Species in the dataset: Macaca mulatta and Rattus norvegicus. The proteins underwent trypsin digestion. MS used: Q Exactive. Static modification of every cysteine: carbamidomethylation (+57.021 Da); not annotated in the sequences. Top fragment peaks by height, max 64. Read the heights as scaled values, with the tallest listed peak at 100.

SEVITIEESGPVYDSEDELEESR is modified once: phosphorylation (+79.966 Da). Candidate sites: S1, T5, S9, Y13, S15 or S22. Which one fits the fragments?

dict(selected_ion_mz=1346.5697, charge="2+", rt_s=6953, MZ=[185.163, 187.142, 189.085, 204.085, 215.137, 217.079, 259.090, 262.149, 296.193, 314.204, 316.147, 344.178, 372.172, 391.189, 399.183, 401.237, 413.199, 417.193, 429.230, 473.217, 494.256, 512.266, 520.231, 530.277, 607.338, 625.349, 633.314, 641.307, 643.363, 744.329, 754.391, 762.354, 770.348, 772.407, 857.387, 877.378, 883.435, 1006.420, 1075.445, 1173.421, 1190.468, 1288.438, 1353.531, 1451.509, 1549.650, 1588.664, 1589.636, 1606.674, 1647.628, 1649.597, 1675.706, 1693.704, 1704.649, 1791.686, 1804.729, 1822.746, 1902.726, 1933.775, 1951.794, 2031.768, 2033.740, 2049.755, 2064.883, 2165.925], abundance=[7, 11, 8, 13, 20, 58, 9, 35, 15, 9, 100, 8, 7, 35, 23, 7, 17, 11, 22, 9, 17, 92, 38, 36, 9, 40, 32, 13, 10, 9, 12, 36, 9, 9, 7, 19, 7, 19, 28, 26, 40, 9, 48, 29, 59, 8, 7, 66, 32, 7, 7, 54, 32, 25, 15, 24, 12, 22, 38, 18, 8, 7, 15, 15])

Site assignment: S15 (SEVITIEESGPVYDS(ph)EDELEESR). The observation of y9 at 1173.421 and y10 at 1288.438 is consistent with S15 and inconsistent with Y13. The observation of y11 at 1451.509, y13 at 1647.628 and y14 at 1704.649 is consistent with S15 and inconsistent with S9. The ions y2 at 262.149, y4 at 520.231 and y6 at 762.354 fit S15 and not S22.

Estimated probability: 99%
Peak identities: 187.142 int(IT-CO) | 189.085 a2 | 215.137 int(IT) | 217.079 b2 | 259.090 int(EE) | 262.149 y2 | 296.193 int(VIT-H2O) | 314.204 int(VIT) | 316.147 b3 | 344.178 int(TIE) | 372.172 int(IEE) | 391.189 y3 | 401.237 a4 | 429.230 b4 | 473.217 int(TIEE) | 512.266 b5-H2O | 520.231 y4 | 530.277 b5 | 625.349 b6-H2O | 633.314 y5 | 643.363 b6 | 754.391 b7-H2O | 762.354 y6 | 772.407 b7 | 877.378 y7 | 883.435 b8-H2O | 1006.420 y8 | 1075.445 y9-H3PO4 | 1173.421 y9 | 1190.468 y10-H3PO4 | 1288.438 y10 | 1353.531 y11-H3PO4 | 1451.509 y11 | 1549.650 y13-H3PO4 | 1606.674 y14-H3PO4 | 1647.628 y13 | 1693.704 y15-H3PO4 | 1704.649 y14 | 1791.686 y15 | 1822.746 y16-H3PO4 | 1902.726 y16-H2O | 1951.794 y17-H3PO4 | 2031.768 y17-H2O | 2049.755 y17 | 2064.883 y18-H3PO4 | 2165.925 y19-H3PO4